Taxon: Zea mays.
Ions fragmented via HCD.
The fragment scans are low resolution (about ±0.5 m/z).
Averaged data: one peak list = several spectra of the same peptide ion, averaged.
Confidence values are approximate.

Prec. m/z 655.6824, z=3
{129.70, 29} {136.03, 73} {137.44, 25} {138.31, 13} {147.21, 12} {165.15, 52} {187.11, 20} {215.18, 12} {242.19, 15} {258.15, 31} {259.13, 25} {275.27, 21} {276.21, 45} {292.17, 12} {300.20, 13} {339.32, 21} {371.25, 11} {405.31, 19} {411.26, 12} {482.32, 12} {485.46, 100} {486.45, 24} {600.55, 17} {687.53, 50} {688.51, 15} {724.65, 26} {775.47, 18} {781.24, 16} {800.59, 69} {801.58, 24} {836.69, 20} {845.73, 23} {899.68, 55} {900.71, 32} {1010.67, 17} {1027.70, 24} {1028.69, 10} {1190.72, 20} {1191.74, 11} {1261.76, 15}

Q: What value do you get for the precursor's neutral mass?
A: Computed: 1964.025 Da. Method: (m/z − 1.00728) × 3.

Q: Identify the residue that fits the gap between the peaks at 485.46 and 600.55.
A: Gap of 115.09 observed, consistent with residue mass 115.03 for aspartate (D).

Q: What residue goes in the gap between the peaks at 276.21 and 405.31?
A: The observed gap, 129.10, agrees with the residue mass of glutamate (E), 129.04.

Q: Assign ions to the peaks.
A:
147.21: y1 +K
275.27: y2 +K
485.46: y4 +PL
600.55: y5 +D
687.53: y6 +S
800.59: y7 +L
899.68: y8 +V
1027.70: y9 +Q
1190.72: y10 +Y
1261.76: y11 +A
724.65: y13++ +GE
781.24: y14++ +L
845.73: y15++ +E
276.21: b2 +FQ
405.31: b3 +E
775.47: b7
1010.67: y9-NH3
836.69: y15-H2O++
258.15: b2-H2O
136.03: immonium Y
486.45: y4 M+1
688.51: y6 M+1
801.58: y7 M+1
900.71: y8 M+1
1028.69: y9 M+1
1191.74: y10 M+1

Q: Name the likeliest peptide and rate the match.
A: FQELGEAYQVLSDPLKK (99%)

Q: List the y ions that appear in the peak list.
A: y1, y2, y4, y5, y6, y7, y8, y9, y10, y11, y13, y14 and y15.

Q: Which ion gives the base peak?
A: The identity of the m/z 485.46 peak is y4: the last 4 residues (PLKK), charge 1+.